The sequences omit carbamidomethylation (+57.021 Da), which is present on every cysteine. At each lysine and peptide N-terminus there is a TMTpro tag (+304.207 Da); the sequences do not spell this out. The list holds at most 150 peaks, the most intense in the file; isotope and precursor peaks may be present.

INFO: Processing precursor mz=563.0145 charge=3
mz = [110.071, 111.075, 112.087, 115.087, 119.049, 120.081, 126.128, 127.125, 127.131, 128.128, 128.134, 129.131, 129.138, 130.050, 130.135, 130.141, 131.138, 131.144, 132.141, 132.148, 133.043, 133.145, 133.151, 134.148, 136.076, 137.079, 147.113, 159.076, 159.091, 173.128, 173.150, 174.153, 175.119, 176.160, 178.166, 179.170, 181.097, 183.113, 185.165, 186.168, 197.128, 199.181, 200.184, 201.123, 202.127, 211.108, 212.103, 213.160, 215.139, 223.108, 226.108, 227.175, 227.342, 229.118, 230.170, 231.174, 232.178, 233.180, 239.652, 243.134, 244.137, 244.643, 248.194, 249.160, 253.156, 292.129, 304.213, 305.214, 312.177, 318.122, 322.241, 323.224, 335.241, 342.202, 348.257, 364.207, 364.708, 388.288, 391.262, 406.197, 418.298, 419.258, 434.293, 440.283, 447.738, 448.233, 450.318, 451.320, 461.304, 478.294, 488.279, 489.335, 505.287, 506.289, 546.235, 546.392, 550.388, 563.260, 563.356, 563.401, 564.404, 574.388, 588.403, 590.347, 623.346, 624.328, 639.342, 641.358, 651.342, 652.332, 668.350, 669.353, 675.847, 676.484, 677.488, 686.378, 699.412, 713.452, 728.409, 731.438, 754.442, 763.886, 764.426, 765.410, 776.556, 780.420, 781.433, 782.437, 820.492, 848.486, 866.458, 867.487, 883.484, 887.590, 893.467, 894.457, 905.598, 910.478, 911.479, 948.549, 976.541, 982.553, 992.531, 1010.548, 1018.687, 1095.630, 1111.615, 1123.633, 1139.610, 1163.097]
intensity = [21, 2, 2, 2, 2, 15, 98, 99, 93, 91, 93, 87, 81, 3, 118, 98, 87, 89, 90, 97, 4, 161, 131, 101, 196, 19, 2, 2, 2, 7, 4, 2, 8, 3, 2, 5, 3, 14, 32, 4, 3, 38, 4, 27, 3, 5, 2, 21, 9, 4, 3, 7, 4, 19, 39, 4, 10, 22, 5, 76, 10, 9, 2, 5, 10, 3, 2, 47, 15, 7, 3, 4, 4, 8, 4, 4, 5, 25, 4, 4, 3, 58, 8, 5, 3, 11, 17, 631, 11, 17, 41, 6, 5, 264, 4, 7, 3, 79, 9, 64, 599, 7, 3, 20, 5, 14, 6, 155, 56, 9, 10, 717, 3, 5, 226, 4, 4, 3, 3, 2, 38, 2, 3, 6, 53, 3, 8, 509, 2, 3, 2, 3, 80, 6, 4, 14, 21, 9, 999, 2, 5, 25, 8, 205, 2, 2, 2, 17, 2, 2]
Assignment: NSYLEVLLK
Certainty: 0.99
Molecular formula: C66[13C]14H133N13[15N]4O21 | Calculated mass: 1686.0213 Da | Intensity explained: 83% | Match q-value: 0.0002
Labelled peaks: [(126.128, "reporter"), (127.125, "reporter"), (127.131, "reporter"), (128.128, "reporter"), (128.134, "reporter"), (129.131, "reporter"), (129.138, "reporter"), (130.135, "reporter"), (130.141, "reporter"), (131.138, "reporter"), (131.144, "reporter"), (132.141, "reporter"), (132.148, "reporter"), (133.145, "reporter"), (133.151, "reporter"), (134.148, "reporter"), (136.076, "immonium Y"), (137.079, "immonium Y+i"), (185.165, "int. VL-CO"), (186.168, "int. VL-CO+i"), (199.181, "int. LL-CO"), (200.184, "int. LL-CO+i"), (201.123, "int. EV-CO"), (202.127, "int. EV-CO+i"), (211.108, "int. EV-H2O"), (213.160, "int. VL"), (215.139, "int. LE-CO"), (227.175, "int. LL"), (229.118, "int. EV"), (243.134, "int. LE"), (244.137, "int. LE+i"), (305.214, "intact tag"), (342.202, "int. LEV"), (391.262, "a1"), (406.197, "int. YLE"), (419.258, "b1"), (434.293, "y1-NH3"), (451.320, "y1"), (478.294, "a2"), (488.279, "b2-H2O"), (506.289, "b2"), (546.392, "y2-H2O"), (641.358, "a3"), (651.342, "b3-H2O"), (652.332, "b3-NH3"), (669.353, "b3"), (677.488, "y3"), (754.442, "a4"), (764.426, "b4-H2O"), (765.410, "b4-NH3"), (776.556, "y4"), (782.437, "b4"), (883.484, "a5"), (887.590, "y5-H2O"), (893.467, "b5-H2O"), (894.457, "b5-NH3"), (905.598, "y5"), (911.479, "b5"), (982.553, "a6"), (992.531, "b6-H2O"), (1010.548, "b6"), (1018.687, "y6"), (1095.630, "a7"), (1123.633, "b7")]

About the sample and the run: Sample source (organism): Rattus norvegicus. Sample conditions: material: hippocampus; time: young adult (8 weeks old at start); tmt mix: ethanol gavage and water gavage rats; fraction: 14. Proteolysis: trypsin. The data come from Q Exactive HF.